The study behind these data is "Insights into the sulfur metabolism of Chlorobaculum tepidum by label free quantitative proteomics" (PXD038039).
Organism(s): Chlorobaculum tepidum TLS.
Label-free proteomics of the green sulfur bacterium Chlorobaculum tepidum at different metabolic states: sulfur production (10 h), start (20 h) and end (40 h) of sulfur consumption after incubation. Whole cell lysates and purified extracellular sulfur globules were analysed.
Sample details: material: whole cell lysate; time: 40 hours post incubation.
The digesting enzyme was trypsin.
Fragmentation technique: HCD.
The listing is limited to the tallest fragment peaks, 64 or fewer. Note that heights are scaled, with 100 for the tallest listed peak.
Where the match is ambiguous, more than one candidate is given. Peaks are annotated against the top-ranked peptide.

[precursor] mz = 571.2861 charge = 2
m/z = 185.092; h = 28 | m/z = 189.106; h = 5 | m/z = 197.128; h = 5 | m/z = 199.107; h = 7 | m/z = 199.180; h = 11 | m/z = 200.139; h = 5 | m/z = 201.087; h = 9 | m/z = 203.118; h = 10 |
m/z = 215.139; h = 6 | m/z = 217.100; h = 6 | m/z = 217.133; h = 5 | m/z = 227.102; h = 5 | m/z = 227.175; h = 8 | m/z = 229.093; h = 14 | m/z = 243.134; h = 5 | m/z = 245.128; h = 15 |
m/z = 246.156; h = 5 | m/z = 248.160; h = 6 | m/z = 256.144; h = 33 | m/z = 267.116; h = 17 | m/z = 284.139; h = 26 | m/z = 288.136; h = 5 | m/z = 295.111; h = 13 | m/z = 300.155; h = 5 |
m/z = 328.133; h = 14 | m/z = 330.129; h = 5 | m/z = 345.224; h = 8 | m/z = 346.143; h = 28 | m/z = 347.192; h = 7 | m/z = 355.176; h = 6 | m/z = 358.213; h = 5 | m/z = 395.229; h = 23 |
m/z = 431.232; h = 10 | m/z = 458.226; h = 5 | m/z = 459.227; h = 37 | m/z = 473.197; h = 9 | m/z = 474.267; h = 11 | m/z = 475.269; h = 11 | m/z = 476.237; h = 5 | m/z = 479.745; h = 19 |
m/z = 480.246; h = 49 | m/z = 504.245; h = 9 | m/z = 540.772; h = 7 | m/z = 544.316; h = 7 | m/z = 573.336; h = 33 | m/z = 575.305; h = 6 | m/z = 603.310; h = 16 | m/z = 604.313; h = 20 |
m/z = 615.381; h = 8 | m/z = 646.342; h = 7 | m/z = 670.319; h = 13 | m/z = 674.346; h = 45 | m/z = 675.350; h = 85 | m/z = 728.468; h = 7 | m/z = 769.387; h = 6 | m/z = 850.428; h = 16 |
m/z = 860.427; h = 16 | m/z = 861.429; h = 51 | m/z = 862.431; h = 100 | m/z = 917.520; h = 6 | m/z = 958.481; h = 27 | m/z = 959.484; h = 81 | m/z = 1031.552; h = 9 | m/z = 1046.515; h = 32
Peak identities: y6 at 674.346 | b2 at 185.092 | y5 at 603.310 | y7 at 860.427 | y4 at 474.267 | y3 at 345.224 | y2 at 246.156
Shortlist:
1. PSPWAEEVAR 90%
Chemical formula: C51H76N14O16
Error: +1.1 ppm
Intensity explained: 12%
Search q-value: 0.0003
Taxon: Chlorobaculum tepidum
Measured neutral mass: 1140.558 Da
Peptide ends: one end was not made by the enzyme
Order not fixed by the main ion series: P1-S2, A9-R10